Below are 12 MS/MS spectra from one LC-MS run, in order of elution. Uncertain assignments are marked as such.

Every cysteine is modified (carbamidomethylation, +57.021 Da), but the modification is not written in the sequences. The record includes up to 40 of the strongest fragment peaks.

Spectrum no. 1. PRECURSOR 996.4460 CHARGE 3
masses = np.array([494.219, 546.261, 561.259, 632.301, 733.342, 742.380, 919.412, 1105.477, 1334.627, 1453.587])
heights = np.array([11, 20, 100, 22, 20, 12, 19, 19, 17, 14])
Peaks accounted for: 561.26 y5; 632.30 y6; 733.34 y7; 919.41 y9; 1105.48 y11; 1453.59 y15; 546.26 b5; 742.38 b7; 1334.63 b13
Top hit: RNSSTPVGSTFAEGAASSSSGEGETAPSSDR picked at isotope +1 (probable)
Intensity explained: 96%
Measured neutral mass: 2986.316 Da (M+1 peak)
Order not shown by the fragments: R1-T5, P6-V7, G8-E13, G14-A16, G21-E22, G23-E24, P27-R31

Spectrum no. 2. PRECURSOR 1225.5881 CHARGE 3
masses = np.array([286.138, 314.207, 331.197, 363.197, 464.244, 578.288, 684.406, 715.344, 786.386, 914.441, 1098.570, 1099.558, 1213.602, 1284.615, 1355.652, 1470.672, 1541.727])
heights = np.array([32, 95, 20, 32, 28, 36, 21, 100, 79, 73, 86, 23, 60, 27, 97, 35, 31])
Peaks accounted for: 363.20 y3; 464.24 y4; 578.29 y5; 715.34 y6; 786.39 y7; 914.44 y8; 1098.57 y10; 1213.60 y11; 1284.62 y12; 1355.65 y13; 1470.67 y14; 1541.73 y15; 314.21 b3; 286.14 internal VAD
Top hit: TIVADCQTSLTELQTAQSNAADAADALQAHNTSTR picked at isotope +1 (probable)
Intensity explained: 93%
Measured neutral mass: 3673.742 Da (M+1 peak)
Order not shown by the fragments: T1-V3, A4-A20, A26-L27, S33-R35

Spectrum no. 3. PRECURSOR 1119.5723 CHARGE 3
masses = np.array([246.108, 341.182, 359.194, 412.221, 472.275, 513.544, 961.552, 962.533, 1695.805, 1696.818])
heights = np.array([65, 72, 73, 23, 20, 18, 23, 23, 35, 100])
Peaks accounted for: 961.55 y8; 1695.81 y14; 246.11 b3; 359.19 b4; 472.28 b5; 341.18 b4-H2O; 1696.82 y14 isotope
Top hit: TGSLIAAATQGGVIFSNAPSEYEEPLRVYGEK picked at isotope +2 (possible)
Measured neutral mass: 3355.695 Da (M+2 peak)

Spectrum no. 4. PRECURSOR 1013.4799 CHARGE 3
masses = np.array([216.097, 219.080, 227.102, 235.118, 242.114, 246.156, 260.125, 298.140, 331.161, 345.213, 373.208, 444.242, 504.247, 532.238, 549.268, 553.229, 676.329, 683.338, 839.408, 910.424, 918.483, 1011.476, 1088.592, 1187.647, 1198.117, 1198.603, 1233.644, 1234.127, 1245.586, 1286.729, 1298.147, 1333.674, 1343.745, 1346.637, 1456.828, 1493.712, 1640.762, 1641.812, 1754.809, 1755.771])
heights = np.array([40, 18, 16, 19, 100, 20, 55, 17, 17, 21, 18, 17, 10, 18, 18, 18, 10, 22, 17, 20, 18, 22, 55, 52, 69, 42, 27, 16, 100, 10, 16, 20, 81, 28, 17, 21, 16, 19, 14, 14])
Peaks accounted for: 246.16 y2; 504.25 y4; 676.33 y6; 910.42 y8; 1011.48 y9; 1245.59 y11; 1346.64 y12; 1493.71 y13; 1640.76 y14; 1754.81 y15; 549.27 b5; 532.24 b5-NH3
Top hit: GLTNYWGYNTLNFFTPHTAYATEEAR picked at isotope +1 (probable)
Intensity explained: 26%
Measured neutral mass: 3037.418 Da (M+1 peak)
Order not shown by the fragments: G1-Y5, W6-L11, P16-H17, A19-Y20, A21-T22, A25-R26

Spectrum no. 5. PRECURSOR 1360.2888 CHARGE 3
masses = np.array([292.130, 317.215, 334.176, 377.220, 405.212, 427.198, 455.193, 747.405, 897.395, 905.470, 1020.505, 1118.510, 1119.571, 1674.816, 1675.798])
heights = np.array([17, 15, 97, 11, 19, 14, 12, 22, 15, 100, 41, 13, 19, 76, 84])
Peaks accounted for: 317.22 y3; 747.41 y7; 905.47 y9; 1020.51 y10; 1119.57 y11; 1674.82 y16; 334.18 b3; 292.13 internal YAG; 405.21 internal EFK
Top hit: GYIYAGEYEALYCVGCEEFKPESEIVDGTGPFEGLK picked at isotope +2 (possible)
Measured neutral mass: 4077.845 Da (M+2 peak)

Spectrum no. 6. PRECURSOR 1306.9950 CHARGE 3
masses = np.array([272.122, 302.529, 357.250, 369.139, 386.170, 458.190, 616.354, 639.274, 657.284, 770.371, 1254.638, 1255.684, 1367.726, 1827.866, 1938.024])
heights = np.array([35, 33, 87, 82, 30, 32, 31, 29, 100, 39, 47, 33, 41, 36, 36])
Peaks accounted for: 357.25 y3; 616.35 y5; 1254.64 y10; 1367.73 y11; 386.17 b4; 657.28 b7; 770.37 b8; 369.14 b4-NH3; 639.27 b7-H2O; 1827.87 b33-H2O++; 272.12 internal AEA
Top hit: AQGEAEAIQNVFSAIHQGEPDDKLLAYQYLQMLPK picked at isotope +3 (possible)
Measured neutral mass: 3917.963 Da (M+3 peak)

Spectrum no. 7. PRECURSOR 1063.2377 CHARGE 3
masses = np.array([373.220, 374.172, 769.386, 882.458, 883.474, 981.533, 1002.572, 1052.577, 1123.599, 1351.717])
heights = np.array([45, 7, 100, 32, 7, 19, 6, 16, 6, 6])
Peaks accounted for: 373.22 y3; 769.39 y7; 882.46 y8; 981.53 y9; 1052.58 y10; 1123.60 y11; 1351.72 y13; 374.17 internal PFE
Top hit: ISPFELESVLLEHELVVEAAVIPSPDPTR picked at isotope +1 (probable)
Intensity explained: 95%
Measured neutral mass: 3186.691 Da (M+1 peak)
Order not shown by the fragments: I1-V16, V17-E18, P23-D26, P27-R29

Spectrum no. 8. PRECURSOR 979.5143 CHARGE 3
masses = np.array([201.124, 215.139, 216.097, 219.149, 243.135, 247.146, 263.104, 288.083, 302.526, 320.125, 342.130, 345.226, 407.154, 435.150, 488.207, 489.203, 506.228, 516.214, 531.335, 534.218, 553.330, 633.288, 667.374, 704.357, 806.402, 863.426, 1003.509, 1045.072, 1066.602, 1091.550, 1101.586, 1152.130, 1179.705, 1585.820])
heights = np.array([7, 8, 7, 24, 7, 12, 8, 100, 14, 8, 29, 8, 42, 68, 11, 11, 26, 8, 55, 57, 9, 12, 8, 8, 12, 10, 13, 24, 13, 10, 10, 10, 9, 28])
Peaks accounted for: 531.34 y4; 288.08 b3; 435.15 b4; 534.22 b5; 633.29 b6; 1066.60 y9-NH3; 516.21 b5-H2O; 407.15 a4; 506.23 a5; 201.12 internal VT; 215.14 internal TL; 219.15 internal FV-CO; 247.15 internal FV; 263.10 internal DF; 320.13 internal GDF
Top hit: DGDFVVTLGCGNVYQIIPQVLDSLRR picked at isotope +2 (unlikely); else DGDFVVTLGCGN(+0.98)VYQIIPQVLDSLRR picked at isotope +1 (unlikely); else DGDFVVTLGCGNVYQ(+0.98)IIPQVLDSLRR picked at isotope +1 (unlikely)
Deamidation and a 13C precursor both add about 1 Da.
Measured neutral mass: 2935.521 Da (M+2 peak)

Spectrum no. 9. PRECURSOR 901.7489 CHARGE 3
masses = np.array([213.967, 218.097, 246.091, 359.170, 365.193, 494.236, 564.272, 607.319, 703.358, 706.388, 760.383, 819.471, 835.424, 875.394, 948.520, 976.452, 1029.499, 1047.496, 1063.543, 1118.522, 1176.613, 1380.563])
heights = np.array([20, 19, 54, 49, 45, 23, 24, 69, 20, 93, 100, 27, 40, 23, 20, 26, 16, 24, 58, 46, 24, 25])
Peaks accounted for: 365.19 y2; 494.24 y3; 607.32 y4; 706.39 y5; 819.47 y6; 948.52 y7; 1063.54 y8; 1380.56 b12
Top hit: FKDGFDPDEVDDFLDEIVIEW(+3.99)R (possible)
Measured neutral mass: 2702.225 Da

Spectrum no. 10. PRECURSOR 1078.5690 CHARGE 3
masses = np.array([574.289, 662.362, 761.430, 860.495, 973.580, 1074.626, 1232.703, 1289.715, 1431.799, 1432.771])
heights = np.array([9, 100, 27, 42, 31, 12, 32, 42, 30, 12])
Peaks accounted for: 662.36 y5; 761.43 y6; 860.50 y7; 973.58 y8; 1074.63 y9; 1232.70 y11; 1289.72 y12; 1431.80 y14; 574.29 b6
Top hit: STATNVEATAVNTIEWLAAGGTTIVVPVYQR picked at isotope +1 (probable)
Intensity explained: 96%
Measured neutral mass: 3232.685 Da (M+1 peak)
Order not shown by the fragments: S1-V6, E7-L17, G21-T22, P27-R31

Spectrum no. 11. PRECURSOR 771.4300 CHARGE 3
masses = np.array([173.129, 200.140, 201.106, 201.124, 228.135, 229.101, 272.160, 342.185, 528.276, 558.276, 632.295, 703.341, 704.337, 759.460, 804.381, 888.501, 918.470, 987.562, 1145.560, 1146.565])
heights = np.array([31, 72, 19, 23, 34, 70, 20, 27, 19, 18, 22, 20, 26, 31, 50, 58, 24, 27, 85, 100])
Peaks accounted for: 632.30 y6; 703.34 y7; 804.38 y8; 1145.56 y11; 228.14 b2; 200.14 a2; 272.16 internal LGT; 342.19 internal IPM; 1146.57 y11 isotope
Top hit: NLLGTLLLSAGIPMLTAGDEVGR picked at isotope +1 (possible)
Measured neutral mass: 2311.268 Da (M+1 peak)

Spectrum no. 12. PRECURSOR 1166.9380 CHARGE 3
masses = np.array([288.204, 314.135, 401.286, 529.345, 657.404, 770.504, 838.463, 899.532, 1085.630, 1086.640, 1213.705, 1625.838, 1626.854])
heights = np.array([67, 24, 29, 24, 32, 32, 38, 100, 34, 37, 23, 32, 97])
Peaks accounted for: 288.20 y2; 401.29 y3; 529.35 y4; 657.40 y5; 770.50 y6; 899.53 y7; 1085.63 y9; 1213.71 y10; 1625.84 y14; 1086.64 y9 isotope; 1626.85 y14 isotope
Top hit: GLPTEALVAAVSAALEFDDPADEQSVELQQLLR picked at isotope +3 (probable)
Intensity explained: 89%
Measured neutral mass: 3497.792 Da (M+3 peak)
Order not shown by the fragments: G1-D19, P20-E23, S25-V26, L32-R33

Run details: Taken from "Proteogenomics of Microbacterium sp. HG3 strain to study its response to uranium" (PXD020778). Sample from Microbacterium sp. Sample details: strain: HG3. The enzyme used for digestion was trypsin. The experiment used Q Exactive HF as its mass spectrometer.